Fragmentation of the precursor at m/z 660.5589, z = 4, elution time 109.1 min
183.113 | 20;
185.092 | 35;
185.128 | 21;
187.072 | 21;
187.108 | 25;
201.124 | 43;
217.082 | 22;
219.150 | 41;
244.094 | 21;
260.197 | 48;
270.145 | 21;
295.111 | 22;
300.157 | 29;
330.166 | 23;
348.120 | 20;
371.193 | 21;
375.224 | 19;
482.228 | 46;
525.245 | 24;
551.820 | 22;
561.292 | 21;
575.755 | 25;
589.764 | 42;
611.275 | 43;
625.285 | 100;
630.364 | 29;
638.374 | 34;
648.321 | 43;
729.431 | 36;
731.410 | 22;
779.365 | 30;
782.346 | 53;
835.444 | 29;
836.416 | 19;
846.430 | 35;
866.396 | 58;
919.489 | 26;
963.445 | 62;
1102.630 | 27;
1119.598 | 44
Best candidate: VFGDQHHLDEAAAGDIPSMSADDLK 0.90
Molecular formula: C112H171N31O41S | Error: +3.6 ppm | Intensity explained: 50% | Cleavages seen: 11 of 24 | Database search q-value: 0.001 | Peptide ends: one end was not made by the enzyme | Order not fixed by the main ion series: V1-D9, A12-D15, A21-D22, L24-K25
Matched peaks:
m/z 185.09: internal PS
m/z 187.07: internal AD
m/z 219.15: a2
m/z 244.09: internal DQ
m/z 260.20: y2
m/z 375.22: y3
m/z 482.23: y9++
m/z 525.25: b9++
m/z 561.29: y5
m/z 589.76: b10++
m/z 625.29: b11++
m/z 648.32: y6
m/z 779.37: y7
m/z 782.35: b15++
m/z 866.40: y8
m/z 963.45: y9

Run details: Organisms in this study: Caenorhabditis elegans and Homo sapiens. Peptides were produced with trypsin as the protease. Instrument used: Q Exactive HF. Fragmentation used: HCD.